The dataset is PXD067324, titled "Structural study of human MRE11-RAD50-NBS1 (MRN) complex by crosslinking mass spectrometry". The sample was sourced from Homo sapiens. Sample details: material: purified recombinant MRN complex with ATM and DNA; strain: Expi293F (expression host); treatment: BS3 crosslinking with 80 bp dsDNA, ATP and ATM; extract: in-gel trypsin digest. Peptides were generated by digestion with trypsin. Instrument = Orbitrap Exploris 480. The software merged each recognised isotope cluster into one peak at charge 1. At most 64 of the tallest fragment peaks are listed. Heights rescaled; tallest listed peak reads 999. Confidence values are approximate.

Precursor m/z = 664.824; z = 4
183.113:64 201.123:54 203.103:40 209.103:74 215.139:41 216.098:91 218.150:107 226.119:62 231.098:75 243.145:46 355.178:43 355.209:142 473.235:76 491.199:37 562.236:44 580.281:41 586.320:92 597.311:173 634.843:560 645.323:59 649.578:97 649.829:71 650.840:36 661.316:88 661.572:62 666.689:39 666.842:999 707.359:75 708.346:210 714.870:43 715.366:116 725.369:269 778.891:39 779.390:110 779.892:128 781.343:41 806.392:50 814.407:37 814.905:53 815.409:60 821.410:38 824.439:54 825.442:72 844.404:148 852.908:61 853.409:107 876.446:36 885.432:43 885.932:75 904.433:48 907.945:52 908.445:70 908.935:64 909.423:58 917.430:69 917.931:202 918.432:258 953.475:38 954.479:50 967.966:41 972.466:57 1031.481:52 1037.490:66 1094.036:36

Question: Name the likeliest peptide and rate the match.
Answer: KNTELEEWLRQEM[Oxidation]EVQNQHAK (confidence 0.99)

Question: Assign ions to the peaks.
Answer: y_2+ at 218.150, y_3+ at 355.209, y_5+ at 597.311, y_6+ at 725.369, y_7+ at 824.439, y_8+ at 953.475, b_2+ at 243.145, b_4+ at 473.235, b_5+ at 586.320, b_6+ at 715.366, b_7+ at 844.404, b_12++ at 778.891, y_2-NH3+ at 201.123, y_5-NH3+ at 580.281, y_6-NH3+ at 708.346, b_2-NH3+ at 226.119

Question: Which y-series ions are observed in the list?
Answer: y2, y3, y5, y6, y7 and y8.

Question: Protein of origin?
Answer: Nibrin (NBN, O60934), residues 715 to 735.

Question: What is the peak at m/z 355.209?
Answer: m/z 355.209 = y_3+; the last 3 residues (HAK), charge 1+.

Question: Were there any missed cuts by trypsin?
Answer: missed=2; after K1 and R10.